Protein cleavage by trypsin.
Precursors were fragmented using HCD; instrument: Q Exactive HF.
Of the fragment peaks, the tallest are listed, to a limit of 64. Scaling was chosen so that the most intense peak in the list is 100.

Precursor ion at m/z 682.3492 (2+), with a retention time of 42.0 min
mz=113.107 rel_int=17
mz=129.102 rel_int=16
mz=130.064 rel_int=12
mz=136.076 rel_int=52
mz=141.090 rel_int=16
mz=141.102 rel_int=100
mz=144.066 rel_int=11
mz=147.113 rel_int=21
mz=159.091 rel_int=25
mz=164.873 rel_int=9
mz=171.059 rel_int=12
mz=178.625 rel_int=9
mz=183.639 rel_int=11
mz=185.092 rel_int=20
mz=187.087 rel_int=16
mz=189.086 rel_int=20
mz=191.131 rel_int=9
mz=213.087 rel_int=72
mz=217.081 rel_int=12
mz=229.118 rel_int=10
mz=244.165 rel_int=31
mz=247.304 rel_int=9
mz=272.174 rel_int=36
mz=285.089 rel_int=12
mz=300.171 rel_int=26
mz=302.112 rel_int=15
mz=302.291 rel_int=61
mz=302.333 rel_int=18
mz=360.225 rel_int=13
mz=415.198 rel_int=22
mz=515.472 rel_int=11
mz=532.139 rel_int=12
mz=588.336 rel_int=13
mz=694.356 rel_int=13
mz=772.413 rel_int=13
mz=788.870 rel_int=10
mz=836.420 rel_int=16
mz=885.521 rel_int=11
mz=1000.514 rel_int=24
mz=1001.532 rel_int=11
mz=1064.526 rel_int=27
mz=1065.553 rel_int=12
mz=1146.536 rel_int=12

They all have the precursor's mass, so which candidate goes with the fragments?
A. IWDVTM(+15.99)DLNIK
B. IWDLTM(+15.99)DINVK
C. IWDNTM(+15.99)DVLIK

B fits best.

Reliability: 99%
Interpreted peaks:
m/z 147.113: y1 +K
m/z 360.225: y3 +NV
m/z 588.336: y5 +DI
m/z 836.420: y7 +TM(+15.99)
m/z 1064.526: y9 +DL
m/z 300.171: b2 +IW
m/z 415.198: b3 +D
m/z 129.102: y1-18
m/z 272.174: a2
m/z 159.091: imm W